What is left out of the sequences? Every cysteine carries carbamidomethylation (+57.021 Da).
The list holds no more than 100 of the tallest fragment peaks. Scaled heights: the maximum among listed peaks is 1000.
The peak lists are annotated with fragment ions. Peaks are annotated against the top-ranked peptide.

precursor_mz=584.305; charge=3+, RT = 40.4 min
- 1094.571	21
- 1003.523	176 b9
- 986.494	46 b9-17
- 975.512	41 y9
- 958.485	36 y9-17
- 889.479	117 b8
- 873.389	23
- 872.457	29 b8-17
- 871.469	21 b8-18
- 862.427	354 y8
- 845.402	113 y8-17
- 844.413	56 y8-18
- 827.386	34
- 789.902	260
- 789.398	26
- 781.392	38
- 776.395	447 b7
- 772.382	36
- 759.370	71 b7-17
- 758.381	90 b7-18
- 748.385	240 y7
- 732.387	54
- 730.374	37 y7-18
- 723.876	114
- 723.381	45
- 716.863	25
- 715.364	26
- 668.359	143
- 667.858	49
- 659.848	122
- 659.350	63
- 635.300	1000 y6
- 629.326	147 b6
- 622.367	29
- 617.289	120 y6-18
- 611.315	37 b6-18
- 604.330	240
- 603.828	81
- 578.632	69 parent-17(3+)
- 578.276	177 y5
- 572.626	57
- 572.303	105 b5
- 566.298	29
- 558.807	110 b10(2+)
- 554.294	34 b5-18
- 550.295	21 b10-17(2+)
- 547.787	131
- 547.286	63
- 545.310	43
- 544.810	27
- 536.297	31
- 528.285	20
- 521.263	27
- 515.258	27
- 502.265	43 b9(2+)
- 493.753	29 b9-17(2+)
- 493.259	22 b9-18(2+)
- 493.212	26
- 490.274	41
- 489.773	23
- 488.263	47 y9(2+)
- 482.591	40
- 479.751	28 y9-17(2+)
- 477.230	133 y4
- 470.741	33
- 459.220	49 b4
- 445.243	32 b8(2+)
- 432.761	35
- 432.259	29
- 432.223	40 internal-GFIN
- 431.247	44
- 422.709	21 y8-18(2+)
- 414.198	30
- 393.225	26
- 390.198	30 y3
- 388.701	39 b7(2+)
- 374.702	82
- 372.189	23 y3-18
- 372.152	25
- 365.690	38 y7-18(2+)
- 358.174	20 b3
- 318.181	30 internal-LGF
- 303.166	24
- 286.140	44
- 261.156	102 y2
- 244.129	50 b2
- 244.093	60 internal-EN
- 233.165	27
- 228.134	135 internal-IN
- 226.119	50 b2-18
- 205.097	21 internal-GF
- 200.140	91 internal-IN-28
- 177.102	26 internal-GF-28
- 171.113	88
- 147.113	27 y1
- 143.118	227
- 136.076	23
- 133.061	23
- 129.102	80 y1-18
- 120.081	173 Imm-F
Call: DKNTLGFINLGTSENK
Confidence: firm
Backbone bonds with an ion: 14 of 15
Precursor neutral mass: 1749.893 Da
Another precursor seems to contribute: GLDQQLDDLQTKFAR/3 at m/z 583.30, with b2 171.113; b3 286.140; y3 393.225; b4 414.198; y5 622.367

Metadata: Sample details: run type: standard. Fragmentation mode: HCD. These are synthetic peptides, not a digest.